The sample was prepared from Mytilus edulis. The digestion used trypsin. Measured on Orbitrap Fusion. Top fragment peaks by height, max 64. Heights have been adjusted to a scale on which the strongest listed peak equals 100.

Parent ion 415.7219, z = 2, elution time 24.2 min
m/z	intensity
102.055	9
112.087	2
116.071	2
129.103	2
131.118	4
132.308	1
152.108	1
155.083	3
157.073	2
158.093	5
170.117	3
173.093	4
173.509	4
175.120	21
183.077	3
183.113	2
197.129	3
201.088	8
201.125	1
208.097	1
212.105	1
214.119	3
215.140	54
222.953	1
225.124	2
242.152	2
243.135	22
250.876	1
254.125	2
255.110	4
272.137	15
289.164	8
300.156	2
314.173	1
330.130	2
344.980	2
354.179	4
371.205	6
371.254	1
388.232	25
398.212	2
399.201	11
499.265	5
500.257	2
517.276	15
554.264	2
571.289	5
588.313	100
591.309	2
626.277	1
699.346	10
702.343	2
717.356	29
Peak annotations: E immonium (102.055); R-17 immonium (112.087); y1-17 (158.093); int(Q(deam)A-28) (173.093); y1 (175.120); int(Q(deam)A) (201.088); int(VN) (214.119); a2 (215.140); b2-18 (225.124); b2 (243.135); y2-17 (272.137); y2 (289.164); int(AEV) (300.156); b3 (314.173); int(Q(deam)AE) (330.130); y3-17 (371.205); y3 (388.232); y4-18 (499.265); y4 (517.276); y5-17 (571.289); y5 (588.313); y6-18 (699.346); y6 (717.356)
Assignment: LQ(deam)AEVNR 99%
Calculated mass: 829.4294 Da; Matched intensity: 83%; Protein: Paramyosin (MEDL_24660, A0A8S3RM96); Residues: 685-691; Protein's organism: Mytilus edulis; Precursor neutral mass: 829.429 Da